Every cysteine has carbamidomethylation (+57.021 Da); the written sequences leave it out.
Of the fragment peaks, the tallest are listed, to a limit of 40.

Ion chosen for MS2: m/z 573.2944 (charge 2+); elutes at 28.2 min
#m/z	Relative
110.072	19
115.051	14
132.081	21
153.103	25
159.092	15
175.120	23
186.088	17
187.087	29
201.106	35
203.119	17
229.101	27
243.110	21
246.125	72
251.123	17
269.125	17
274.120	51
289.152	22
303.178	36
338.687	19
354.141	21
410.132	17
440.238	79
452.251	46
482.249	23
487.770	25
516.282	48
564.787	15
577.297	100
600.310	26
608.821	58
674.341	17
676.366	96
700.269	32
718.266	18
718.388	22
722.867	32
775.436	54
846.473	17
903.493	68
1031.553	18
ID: NGAGAVVHHQR
ID confidence: high, 90%
Other possibilities: -
Monoisotopic mass: 1144.5850 Da
Precursor mass error: -9.4 ppm
Backbone bonds with an ion: 10 of 10
Species: Homo sapiens
Order taken from the database: none
What each peak is: 577.297 y4 | 676.366 y5 | 440.238 y3 | 903.493 y8 | 775.436 y6 | 516.282 y10++ | 452.251 y8++ | 303.178 y2 | 487.770 y9++ | 175.120 y1 | 243.110 b3 | 354.141 b5-NH3 | 110.072 H immonium | 338.687 y5++ | 1031.553 y10 | 846.473 y7 | 186.088 internal GAG | 564.787 parent-NH3++

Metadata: Biological source: Homo sapiens. Peptide fragmentation: HCD.